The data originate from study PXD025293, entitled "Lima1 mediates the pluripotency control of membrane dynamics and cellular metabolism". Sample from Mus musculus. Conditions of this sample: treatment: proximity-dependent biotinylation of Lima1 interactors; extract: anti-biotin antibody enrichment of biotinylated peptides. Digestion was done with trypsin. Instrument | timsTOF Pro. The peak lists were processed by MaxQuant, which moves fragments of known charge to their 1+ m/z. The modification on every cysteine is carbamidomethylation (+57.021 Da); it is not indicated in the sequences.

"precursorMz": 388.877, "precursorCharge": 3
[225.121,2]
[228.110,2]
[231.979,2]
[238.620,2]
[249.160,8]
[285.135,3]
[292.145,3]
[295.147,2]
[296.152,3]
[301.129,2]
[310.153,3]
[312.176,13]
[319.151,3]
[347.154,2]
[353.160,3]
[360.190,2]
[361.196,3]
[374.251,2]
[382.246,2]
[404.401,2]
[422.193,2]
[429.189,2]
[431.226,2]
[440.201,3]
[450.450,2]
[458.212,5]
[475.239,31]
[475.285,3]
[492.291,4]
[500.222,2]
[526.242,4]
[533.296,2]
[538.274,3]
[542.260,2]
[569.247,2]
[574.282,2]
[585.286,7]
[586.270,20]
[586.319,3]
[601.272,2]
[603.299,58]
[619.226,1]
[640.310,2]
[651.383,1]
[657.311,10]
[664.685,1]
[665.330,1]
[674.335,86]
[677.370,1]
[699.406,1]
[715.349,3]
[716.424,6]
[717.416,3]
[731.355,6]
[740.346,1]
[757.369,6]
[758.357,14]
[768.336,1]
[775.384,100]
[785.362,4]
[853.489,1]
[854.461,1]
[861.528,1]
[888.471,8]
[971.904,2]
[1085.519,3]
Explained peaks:
775.384 → y6
674.335 → y5
603.299 → y4
475.239 → y3
586.270 → y4-NH3
758.357 → y6-NH3
312.176 → y2
657.311 → y5-NH3
888.471 → y7
249.160 → a2
585.286 → y4-H2O
757.369 → y6-H2O
458.212 → y3-NH3
295.147 → y2-NH3
301.129 → internal-YH
500.222 → internal-AQYH
429.189 → internal-QYH
Ranking:
#1 LYLTAQYHR - very strong, 99%
Modified residues: none
Formula: C54H81N15O14
Monoisotopic mass: 1163.6087 Da
Bonds covered: 6 of 8
Measured neutral mass: 1163.609 Da
Cleavage: one end was not made by the enzyme
Residues the ladder does not order: L1-Y2, H8-R9